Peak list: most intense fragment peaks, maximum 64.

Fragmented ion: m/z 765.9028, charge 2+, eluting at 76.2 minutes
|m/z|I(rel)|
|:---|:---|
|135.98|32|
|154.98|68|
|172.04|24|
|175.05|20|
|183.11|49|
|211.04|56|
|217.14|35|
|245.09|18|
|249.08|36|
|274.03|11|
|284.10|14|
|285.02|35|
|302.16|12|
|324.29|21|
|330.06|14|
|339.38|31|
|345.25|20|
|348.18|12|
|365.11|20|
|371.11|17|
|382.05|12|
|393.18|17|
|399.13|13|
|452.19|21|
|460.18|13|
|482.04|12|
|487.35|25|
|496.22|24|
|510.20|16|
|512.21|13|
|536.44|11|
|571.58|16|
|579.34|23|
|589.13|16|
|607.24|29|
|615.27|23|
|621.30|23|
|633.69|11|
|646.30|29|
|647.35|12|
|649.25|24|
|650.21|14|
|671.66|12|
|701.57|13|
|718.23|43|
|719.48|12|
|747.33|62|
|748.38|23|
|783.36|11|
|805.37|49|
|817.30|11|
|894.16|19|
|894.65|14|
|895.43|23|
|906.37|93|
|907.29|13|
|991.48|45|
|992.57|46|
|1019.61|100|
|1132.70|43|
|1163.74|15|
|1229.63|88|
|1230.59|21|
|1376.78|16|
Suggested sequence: GPFPLLTSPVEMSR - 0.99
Mods: none
Mass error: -0.1 ppm
Bonds covered: 10 of 13
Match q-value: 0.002
Neutral mass: 1529.791 Da
Assignments:
| m/z | ion |
|---|---|
| 175.05 | y1 |
| 393.18 | y3 |
| 621.30 | y5 |
| 718.23 | y6 |
| 805.37 | y7 |
| 906.37 | y8 |
| 1019.61 | y9 |
| 510.20 | y9++ |
| 1132.70 | y10 |
| 1229.63 | y11 |
| 615.27 | y11++ |
| 1376.78 | y12 |
| 154.98 | b2 |
| 302.16 | b3 |
| 399.13 | b4 |
| 512.21 | b5 |
| 245.09 | y2-NH3 |
| 284.10 | b3-H2O |
| 607.24 | b6-H2O |
| 991.48 | b10-H2O |
| 274.03 | a3 |
| 371.11 | a4 |
| 907.29 | y8 M+1 |
| 1230.59 | y11 M+1 |

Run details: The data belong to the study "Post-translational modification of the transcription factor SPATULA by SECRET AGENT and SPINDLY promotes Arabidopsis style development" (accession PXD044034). The sample was sourced from Arabidopsis thaliana. Sample conditions: material: inflorescence. For digestion, trypsin was used. Spectra were acquired by HCD fragmentation; the instrument was Orbitrap Fusion. MS2 resolution: low (0.5 m/z tolerance).